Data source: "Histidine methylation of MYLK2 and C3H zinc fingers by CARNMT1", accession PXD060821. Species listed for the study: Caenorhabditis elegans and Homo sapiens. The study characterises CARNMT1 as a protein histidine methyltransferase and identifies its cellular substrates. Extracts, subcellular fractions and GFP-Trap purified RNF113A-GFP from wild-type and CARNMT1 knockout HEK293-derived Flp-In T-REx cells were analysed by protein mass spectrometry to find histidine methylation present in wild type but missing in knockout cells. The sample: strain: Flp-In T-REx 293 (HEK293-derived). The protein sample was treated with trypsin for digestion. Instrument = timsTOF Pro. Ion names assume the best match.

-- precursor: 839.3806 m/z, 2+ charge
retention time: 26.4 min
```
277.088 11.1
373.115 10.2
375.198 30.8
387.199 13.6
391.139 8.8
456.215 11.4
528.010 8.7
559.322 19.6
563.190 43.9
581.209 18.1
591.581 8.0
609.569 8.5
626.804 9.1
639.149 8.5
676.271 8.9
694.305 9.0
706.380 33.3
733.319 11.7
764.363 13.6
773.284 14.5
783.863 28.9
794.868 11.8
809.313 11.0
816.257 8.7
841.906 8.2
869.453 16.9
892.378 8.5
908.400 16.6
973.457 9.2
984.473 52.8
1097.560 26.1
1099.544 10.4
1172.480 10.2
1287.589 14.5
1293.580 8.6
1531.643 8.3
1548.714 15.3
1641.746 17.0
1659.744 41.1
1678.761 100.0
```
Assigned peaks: 277.09 (b2) | 373.12 (b3-H2O) | 375.20 (y4) | 559.32 (y6) | 563.19 (b4-H2O) | 581.21 (b4) | 676.27 (b5-H2O) | 706.38 (y7) | 809.31 (b6) | 869.45 (y8) | 984.47 (y9) | 1097.56 (y10) | 1172.48 (b9-H2O) | 1531.64 (b13) | 1548.71 (y13)
Sequences that fit:
1. EM(ox)NW(kyn)LDYFALGGNK (confidence 0.90)
Formula: C75H108N18O24S
Theoretical neutral mass: 1676.7505 Da
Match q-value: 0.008
Source protein: Borealin (CDCA8, Q53HL2)
Residues: 67-80
Species: Homo sapiens
Observed mass: 1676.747 Da
Stretches of unproven order: N3-W4, A9-L10, G11-N13